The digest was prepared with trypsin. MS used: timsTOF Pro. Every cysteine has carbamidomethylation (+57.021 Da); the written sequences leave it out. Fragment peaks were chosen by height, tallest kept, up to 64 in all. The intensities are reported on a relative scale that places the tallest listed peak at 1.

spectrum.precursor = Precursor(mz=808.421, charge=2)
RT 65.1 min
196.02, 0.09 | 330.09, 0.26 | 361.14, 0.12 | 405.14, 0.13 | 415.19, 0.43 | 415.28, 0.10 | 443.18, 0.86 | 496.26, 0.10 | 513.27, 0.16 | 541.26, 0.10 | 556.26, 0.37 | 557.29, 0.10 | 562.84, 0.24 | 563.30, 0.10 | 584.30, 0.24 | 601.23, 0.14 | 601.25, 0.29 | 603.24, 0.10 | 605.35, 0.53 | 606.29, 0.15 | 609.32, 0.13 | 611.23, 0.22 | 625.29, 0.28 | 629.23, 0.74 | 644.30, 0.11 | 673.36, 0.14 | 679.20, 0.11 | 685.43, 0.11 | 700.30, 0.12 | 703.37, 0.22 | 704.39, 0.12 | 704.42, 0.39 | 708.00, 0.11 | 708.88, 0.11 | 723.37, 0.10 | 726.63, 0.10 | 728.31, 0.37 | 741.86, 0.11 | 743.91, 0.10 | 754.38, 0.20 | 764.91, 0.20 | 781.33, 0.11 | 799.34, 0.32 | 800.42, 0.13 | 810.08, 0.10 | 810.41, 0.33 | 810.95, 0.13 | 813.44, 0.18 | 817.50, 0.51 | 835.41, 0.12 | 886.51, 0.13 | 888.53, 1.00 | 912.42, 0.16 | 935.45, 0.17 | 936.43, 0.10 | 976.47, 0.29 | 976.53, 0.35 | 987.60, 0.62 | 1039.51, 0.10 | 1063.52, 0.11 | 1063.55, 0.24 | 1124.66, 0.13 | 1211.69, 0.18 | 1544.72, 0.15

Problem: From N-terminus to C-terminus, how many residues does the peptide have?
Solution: Length: 15 residues.

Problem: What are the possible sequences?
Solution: AMDSSHVALVSLVMR
Match probability: 99%

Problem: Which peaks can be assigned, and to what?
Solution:
y5 605.35
y6 704.42
y7 817.50
y8 888.53
y9 987.60
y10 1124.66
y10++ 562.84
y11 1211.69
b4 405.14
b6 629.23
b7 728.31
b8 799.34
b9 912.42
b6-H2O 611.23
b8-H2O 781.33

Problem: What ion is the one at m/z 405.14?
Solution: Identity of m/z 405.14: b4 - the first 4 residues (AMDS), charge 1+.

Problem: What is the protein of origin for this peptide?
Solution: DNA sliding clamp PCNA (XAT740_LOCUS8596, A0A814AAK0, Adineta ricciae), residues 369 to 383; it is shared, with other genes numbering 7.

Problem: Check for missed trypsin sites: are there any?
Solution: It has none.